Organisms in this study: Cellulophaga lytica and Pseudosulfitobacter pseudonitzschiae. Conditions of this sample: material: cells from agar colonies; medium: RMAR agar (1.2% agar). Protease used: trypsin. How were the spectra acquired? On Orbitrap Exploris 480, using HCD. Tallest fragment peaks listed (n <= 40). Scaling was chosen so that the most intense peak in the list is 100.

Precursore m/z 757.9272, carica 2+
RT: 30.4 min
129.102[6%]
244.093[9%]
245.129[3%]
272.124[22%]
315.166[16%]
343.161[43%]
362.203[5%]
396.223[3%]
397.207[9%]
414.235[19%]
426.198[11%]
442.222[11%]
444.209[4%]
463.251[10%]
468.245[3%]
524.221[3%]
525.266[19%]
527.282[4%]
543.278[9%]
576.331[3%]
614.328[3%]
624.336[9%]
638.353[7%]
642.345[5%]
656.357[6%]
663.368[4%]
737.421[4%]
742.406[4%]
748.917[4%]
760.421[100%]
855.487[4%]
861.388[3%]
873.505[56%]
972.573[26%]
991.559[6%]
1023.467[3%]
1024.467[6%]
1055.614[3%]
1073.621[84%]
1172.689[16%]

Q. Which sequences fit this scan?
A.
1) VGDAVTVLPSLTQSK: confident

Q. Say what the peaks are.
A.
y3: 362.203
y4: 463.251
y5: 576.331
y6: 663.368
y7: 760.421
y8: 873.505
y9: 972.573
y10: 1073.621
y11: 1172.689
b3: 272.124
b4: 343.161
b6: 543.278
b7: 642.345
y7-H2O: 742.406
y8-H2O: 855.487
y10-H2O: 1055.614
b6-H2O: 525.266
b7-H2O: 624.336
b8-H2O: 737.421
a2: 129.102
a4: 315.166
prec-H2O^2: 748.917
GDA internal: 244.093
PSLTQ internal: 527.282